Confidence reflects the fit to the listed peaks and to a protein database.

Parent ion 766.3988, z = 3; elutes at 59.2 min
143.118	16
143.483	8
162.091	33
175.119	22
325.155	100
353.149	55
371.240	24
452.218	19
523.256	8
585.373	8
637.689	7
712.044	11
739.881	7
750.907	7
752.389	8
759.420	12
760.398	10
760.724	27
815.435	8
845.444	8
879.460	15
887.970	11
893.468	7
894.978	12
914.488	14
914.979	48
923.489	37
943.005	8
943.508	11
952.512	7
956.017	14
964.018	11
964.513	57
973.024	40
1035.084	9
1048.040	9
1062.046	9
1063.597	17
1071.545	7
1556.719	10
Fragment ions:
a1+	162.091
y1+	175.119
a2+	325.155
b2+	353.149
y6++	371.240
b3+	452.218
b4+	523.256
y5+	585.373
y12-NH3++	750.907
y12++	759.420
precursor-H2O+++	760.398
precursor-NH3+++	760.724
y13-NH3++	815.435
y14-NH3++	879.460
y14++	887.970
y15-H2O++	914.488
y15-NH3++	914.979
y15++	923.489
y16-H2O++	964.018
y16-NH3++	964.513
y16++	973.024
b17++	1062.046
b12+	1556.719
Match: (+26.02)-YYVAQENFPFRDRIPSLR
Certainty: 0.35

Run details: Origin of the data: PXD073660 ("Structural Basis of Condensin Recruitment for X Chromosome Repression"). Sample source (organism): Caenorhabditis elegans. Sample conditions: treatment: BS3 cross-linking; dose: 0.5 mM BS3; extract: in-gel trypsin digest of cross-linked bands. The digest was prepared with trypsin. Instrument used: Orbitrap Ascend.